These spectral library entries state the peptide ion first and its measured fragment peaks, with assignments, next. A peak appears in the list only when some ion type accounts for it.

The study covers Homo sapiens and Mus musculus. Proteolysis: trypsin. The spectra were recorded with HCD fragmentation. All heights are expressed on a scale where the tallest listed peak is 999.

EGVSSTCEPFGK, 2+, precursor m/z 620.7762
BEGIN PEAKS
    120.0808  177 (imm(F))
    129.1023  372 (y(1)-H2O+)
    130.0863  104 (y(1)-NH3+)
    147.1126  268 (y(1)+)
    169.0606  201 (b(2)-H2O+)
    187.0713  586 (b(2)+)
    187.1083  108 (y(2)-NH3+)
    204.1345  201 (y(2)+)
    258.1469  80 (a(3)+)
    268.1290  175 (b(3)-H2O+)
    286.1407  112 (b(3)+)
    355.1633  196 (b(4)-H2O+)
    430.2428  75 (y(4)-H2O+)
    448.2553  733 (y(4)+)
    559.2874  68 (y(5)-H2O+)
    577.2925  72 (y(5)+)
    680.3098  247 (y(6)+)
    781.3536  483 (y(7)+)
    868.3849  508 (y(8)+)
    937.4164  95 (y(9)-H2O+)
    955.4182  999 (y(9)+)
    1111.5011  76 (y(11)+)
END PEAKS
ID confidence: confident

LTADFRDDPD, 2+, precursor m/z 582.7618
BEGIN PEAKS
    112.0865  75 (imm(R-NH3))
    120.0806  218 (imm(F))
    187.1438  774 (a(2)+)
    197.1273  327 (b(2)-H2O+)
    215.1387  390 (b(2)+)
    231.0963  385 (y(2)+)
    268.1644  121 (b(3)-H2O+)
    534.2286  360 (internal-DFRD)
    764.3179  797 (y(6)+)
    879.3478  493 (y(7)+)
    934.4236  261 (b(8)+)
    950.3834  999 (y(8)+)
    1051.4374  549 (y(9)+)
END PEAKS
ID confidence: confident